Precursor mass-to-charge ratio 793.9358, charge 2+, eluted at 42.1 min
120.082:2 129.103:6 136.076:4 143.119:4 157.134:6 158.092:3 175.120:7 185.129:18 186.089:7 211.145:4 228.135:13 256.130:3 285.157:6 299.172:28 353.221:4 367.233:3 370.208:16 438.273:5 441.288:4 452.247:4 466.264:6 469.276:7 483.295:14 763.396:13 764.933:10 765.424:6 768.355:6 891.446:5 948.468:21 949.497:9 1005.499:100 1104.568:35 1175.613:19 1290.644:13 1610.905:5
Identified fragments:
175.120 y1
763.396 y7
891.446 y8
948.468 y9
1005.499 y10
1104.568 y11
1175.613 y12
185.129 b2
483.295 b5
158.092 y1-NH3
466.264 b5-NH3
157.134 a2
186.089 int. NA
228.135 int. LN
285.157 int. NAV
299.172 int. ALN
370.208 int. ALNA
Top candidate: LALNAVGGQSATELSR
Reliability: high
Mods: none
Explained intensity: 76%
Taxon: Dictyostelium discoideum

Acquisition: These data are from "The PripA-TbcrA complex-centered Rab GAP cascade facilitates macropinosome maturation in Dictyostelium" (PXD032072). The specimen is from Dictyostelium discoideum. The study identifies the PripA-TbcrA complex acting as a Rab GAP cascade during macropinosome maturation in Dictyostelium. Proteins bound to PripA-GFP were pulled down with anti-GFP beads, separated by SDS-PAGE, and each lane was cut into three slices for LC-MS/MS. Proteins were digested with trypsin. Acquisition details: instrument Q Exactive, fragmentation HCD.